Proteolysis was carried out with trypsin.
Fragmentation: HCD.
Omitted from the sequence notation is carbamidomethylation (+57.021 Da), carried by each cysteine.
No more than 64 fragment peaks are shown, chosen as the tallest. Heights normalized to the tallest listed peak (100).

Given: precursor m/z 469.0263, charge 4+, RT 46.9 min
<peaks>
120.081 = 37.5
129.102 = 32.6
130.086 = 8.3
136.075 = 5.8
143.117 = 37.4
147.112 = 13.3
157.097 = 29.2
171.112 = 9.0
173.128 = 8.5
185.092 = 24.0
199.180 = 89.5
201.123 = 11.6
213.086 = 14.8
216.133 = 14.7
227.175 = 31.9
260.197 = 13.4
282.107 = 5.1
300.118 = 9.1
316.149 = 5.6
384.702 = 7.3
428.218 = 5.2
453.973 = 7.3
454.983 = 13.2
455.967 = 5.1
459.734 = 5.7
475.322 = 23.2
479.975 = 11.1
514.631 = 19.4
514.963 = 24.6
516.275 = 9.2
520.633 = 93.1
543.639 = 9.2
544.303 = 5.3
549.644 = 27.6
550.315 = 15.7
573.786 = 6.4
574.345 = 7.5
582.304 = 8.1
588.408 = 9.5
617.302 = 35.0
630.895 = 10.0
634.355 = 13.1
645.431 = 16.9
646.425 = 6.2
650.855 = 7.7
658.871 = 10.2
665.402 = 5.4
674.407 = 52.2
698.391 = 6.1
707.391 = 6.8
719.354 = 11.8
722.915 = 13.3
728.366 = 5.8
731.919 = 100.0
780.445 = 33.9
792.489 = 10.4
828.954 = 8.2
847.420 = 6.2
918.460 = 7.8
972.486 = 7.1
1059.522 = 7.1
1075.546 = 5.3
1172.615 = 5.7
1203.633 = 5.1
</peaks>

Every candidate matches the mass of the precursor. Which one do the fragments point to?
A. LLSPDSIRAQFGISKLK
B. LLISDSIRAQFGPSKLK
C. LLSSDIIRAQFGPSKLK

Chosen: A (LLSPDSIRAQFGISKLK). For the b and y ions, the match counts are 14 for A, 5 for B and 8 for C.

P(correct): 99%
Annotation: imm(F) (120.081), y1-H2O (129.102), y1-NH3 (130.086), int. GI-CO (143.117), y1 (147.112), int. SP-CO (157.097), int. GI (171.112), int. LS-CO (173.128), int. SP (185.092), a2 (199.180), int. LS (201.123), int. PD (213.086), int. SK (216.133), b2 (227.175), y2 (260.197), int. SPD-H2O (282.107), int. SPD (300.118), int. DSI (316.149), y4 (475.322), y14+++ (520.633), y15+++ (549.644), y10++ (574.345), y5 (588.408), y11++ (630.895), y6 (645.431), y12-H2O++ (665.402), y12++ (674.407), y13-H2O++ (722.915), y13++ (731.919), y14++ (780.445), y7 (792.489)